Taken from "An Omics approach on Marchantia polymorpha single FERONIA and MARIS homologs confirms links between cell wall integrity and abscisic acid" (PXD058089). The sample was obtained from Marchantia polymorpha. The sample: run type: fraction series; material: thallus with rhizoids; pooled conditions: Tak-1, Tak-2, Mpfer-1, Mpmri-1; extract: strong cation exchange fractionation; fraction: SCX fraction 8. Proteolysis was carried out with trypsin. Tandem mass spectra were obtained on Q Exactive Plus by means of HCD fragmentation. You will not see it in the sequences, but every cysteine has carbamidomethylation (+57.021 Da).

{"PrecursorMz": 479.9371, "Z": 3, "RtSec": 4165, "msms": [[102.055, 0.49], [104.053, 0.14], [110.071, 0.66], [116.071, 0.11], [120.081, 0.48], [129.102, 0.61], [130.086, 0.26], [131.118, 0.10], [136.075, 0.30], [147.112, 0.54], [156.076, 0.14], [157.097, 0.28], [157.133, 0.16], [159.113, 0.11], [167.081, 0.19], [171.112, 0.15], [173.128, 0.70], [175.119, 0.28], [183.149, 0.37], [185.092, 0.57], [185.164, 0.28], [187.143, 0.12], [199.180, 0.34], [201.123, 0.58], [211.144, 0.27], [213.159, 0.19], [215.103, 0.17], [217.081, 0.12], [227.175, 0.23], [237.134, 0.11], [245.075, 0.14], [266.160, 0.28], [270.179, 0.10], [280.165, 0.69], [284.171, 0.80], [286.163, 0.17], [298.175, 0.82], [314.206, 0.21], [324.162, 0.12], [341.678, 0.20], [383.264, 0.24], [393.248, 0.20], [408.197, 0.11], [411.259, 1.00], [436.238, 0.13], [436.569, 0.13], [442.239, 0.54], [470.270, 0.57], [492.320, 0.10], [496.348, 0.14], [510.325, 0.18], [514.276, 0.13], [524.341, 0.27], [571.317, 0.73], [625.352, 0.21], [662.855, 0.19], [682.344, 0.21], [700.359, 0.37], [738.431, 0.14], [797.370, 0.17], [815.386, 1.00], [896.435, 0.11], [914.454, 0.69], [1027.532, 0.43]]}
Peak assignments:
m/z 102.055: imm(E)
m/z 110.071: imm(H)
m/z 129.102: y1-H2O
m/z 130.086: y1-NH3
m/z 147.112: y1
m/z 157.097: int(PS-CO)
m/z 167.081: int(PS-H2O)
m/z 173.128: int(SI-CO)
m/z 183.149: a2
m/z 185.092: int(PS)
m/z 185.164: int(LV-CO)
m/z 199.180: int(IL-CO)
m/z 201.123: int(SI)
m/z 211.144: b2
m/z 213.159: int(LV)
m/z 215.103: int(VD)
m/z 217.081: int(DE-CO)
m/z 227.175: int(IL)
m/z 237.134: int(VH)
m/z 245.075: int(DE)
m/z 266.160: y2-H2O
m/z 270.179: a3
m/z 280.165: b3-H2O
m/z 284.171: y2
m/z 286.163: y5^2
m/z 298.175: b3
m/z 314.206: int(SIL)
m/z 341.678: y6-H2O^2
m/z 383.264: a4
m/z 393.248: b4-H2O
m/z 408.197: y7^2
m/z 411.259: b4
m/z 442.239: y12^3
m/z 470.270: y4
m/z 496.348: a5
m/z 510.325: int(PSILV)
m/z 514.276: y9^2
m/z 524.341: b5
m/z 571.317: y5
m/z 625.352: int(PSILVD)
m/z 662.855: y12^2
m/z 682.344: y6-H2O
m/z 700.359: y6
m/z 738.431: b7
m/z 797.370: y7-H2O
m/z 815.386: y7
m/z 896.435: y8-H2O
m/z 914.454: y8
m/z 1027.532: y9
Proposed peptide: LPSILVDETSVHK
Match confidence: 99%
Not ruled out: none close
Modifications: none
Share of listed intensity explained: 87%
Bonds covered: 11 of 12
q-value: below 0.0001
Source protein: Proteasome subunit alpha type (AXG93_3271s1310, A0A176VMP1)
Residues: 52-64
Protein's organism: Marchantia polymorpha
Precursor neutral mass: 1436.789 Da
Stretches of unproven order: S10-V11